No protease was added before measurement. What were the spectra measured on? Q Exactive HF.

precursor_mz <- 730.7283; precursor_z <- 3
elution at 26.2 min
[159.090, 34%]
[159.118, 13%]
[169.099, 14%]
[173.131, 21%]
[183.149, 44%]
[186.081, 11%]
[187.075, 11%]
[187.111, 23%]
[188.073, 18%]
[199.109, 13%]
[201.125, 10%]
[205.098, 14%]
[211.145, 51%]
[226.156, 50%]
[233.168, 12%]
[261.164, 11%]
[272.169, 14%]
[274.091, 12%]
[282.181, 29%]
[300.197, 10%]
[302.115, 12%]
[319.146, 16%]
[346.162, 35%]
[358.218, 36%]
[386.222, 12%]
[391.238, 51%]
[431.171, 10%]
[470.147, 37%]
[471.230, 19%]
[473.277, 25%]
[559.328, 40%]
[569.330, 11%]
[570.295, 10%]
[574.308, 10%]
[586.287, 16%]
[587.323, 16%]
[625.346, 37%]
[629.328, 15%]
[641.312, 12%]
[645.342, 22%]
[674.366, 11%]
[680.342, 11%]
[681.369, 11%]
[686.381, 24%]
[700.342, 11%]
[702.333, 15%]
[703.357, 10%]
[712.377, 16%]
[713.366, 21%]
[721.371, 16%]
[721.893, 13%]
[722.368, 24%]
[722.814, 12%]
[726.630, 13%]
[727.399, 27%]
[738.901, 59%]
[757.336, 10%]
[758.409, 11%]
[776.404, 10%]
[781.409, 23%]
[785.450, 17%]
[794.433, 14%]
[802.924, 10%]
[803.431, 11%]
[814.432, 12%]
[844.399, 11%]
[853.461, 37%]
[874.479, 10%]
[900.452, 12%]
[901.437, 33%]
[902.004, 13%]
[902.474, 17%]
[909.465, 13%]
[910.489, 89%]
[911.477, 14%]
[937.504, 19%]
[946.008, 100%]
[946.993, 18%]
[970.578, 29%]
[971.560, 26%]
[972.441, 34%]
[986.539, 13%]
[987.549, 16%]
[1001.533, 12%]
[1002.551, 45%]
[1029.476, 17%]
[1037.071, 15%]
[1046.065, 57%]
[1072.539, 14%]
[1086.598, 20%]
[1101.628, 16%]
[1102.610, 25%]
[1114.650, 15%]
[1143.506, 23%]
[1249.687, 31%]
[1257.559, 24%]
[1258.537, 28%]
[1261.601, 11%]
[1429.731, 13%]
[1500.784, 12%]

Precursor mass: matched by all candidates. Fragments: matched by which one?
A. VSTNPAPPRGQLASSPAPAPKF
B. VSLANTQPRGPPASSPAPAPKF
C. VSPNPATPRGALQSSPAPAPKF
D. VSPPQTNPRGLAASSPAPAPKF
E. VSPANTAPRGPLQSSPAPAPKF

B, peptide VSLANTQPRGPPASSPAPAPKF.

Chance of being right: 99%
Peak assignments:
946.008 → y19++
910.489 → y18++
738.901 → y15++
1046.065 → y21++
391.238 → y3
1002.551 → y20++
559.328 → y5
853.461 → y17++
282.181 → b3-H2O
187.111 → b2
645.342 → b13++
937.504 → y19-NH3++
1037.071 → y21-H2O++
794.433 → y16-NH3++
169.099 → b2-H2O
814.432 → y8
681.369 → y14-H2O++
803.431 → y16++ iso1
680.342 → b14-NH3++
300.197 → b3
802.924 → y16++